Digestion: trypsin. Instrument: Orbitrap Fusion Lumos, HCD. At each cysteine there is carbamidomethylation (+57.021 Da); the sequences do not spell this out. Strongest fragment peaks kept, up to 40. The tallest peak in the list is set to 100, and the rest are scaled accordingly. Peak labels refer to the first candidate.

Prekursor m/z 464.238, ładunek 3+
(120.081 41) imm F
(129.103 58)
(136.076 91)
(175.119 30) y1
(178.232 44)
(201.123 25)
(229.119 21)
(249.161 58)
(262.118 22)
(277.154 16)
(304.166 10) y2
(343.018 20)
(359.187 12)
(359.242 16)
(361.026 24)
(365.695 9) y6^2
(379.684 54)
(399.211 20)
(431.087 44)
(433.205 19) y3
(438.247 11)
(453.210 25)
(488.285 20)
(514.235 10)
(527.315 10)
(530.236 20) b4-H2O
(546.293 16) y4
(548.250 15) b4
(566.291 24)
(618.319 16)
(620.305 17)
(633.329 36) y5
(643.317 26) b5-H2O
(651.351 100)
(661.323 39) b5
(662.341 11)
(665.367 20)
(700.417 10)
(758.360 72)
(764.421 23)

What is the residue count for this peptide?
11 residues in total.

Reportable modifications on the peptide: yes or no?
No reportable modification.

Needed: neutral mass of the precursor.
Computed: 1389.692 Da. Method: (m/z − 1.00728) × 3.

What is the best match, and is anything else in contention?
1. EFRDLPSIEER: 99%

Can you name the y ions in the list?
y1, y2, y3, y4, y5 and y6.

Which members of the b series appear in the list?
b4 and b5.